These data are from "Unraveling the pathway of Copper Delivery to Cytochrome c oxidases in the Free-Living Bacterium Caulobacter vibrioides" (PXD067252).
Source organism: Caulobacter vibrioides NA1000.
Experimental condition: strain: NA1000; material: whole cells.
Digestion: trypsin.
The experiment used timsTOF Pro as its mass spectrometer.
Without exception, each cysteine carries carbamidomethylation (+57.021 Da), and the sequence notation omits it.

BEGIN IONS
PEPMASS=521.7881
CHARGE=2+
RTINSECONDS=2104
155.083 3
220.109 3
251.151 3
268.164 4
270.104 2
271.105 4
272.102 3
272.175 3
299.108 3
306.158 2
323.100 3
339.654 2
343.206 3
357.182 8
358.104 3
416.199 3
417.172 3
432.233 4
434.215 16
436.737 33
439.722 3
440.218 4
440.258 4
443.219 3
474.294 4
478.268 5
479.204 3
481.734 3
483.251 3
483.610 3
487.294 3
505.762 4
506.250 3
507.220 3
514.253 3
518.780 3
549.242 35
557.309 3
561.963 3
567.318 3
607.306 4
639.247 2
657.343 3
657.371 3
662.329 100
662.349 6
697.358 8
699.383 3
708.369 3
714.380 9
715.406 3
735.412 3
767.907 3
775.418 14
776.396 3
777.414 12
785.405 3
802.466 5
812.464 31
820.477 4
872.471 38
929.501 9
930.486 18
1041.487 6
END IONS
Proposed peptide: LGPILDQMR
Confidence: 99%
Lower-ranked matches: n/a
Modified residues: none
Chemical formula: C45H79N13O13S
Calculated monoisotopic mass: 1041.5641 Da
Protein: AraC-family transcription regulator FtrA (ftrA, A0A0H3CCD4)
Residues: 217-225
Species: Caulobacter vibrioides
Measured neutral mass: 1041.562 Da
Residues whose order the peaks leave open: M8-R9
Annotation:
306.16: y2 +MR
434.22: y3 +Q
549.24: y4 +D
662.33: y5 +L
775.42: y6 +I
872.47: y7 +P
436.74: y7^2
929.50: y8 +G
268.16: b3 +LGP
155.08: int GP
567.32: int PILDQ